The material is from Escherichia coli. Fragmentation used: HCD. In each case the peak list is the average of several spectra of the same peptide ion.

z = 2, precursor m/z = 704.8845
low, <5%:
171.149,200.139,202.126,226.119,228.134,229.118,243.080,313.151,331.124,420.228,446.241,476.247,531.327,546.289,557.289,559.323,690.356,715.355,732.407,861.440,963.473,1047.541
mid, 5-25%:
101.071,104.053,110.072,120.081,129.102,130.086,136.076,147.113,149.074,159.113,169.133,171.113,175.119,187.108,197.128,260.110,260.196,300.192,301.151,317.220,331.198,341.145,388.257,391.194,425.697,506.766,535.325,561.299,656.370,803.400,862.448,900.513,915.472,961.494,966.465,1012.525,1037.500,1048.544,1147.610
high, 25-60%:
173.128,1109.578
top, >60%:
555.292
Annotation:
  147.113 y1
  260.196 y2
  420.228 y3
  557.289 y4
  715.355 y6
  915.472 y8
  1012.525 y9
  506.766 y9^2
  1109.578 y10
  555.292 y10^2
  300.192 b3
  129.102 y1-18
  130.086 y1-17
  546.289 y10-18^2
  173.128 a2
  169.133 internal-VP-28
  197.128 internal-VP
  110.072 imm H
Top hit: TVVPPSLSAHC[+57.0215]LK, very high
Modified residues: carbamidomethylation on C11
Elemental formula: C62H105N17O18S
Explained intensity: 51%
Bond coverage: 8 of 12
Protein match: Magnesium-transporting ATPase, P-type 1 (mgtA, P0ABB8)
Residues: 32-44
Order taken from the database: T1-V3, S6-L7, S8-A9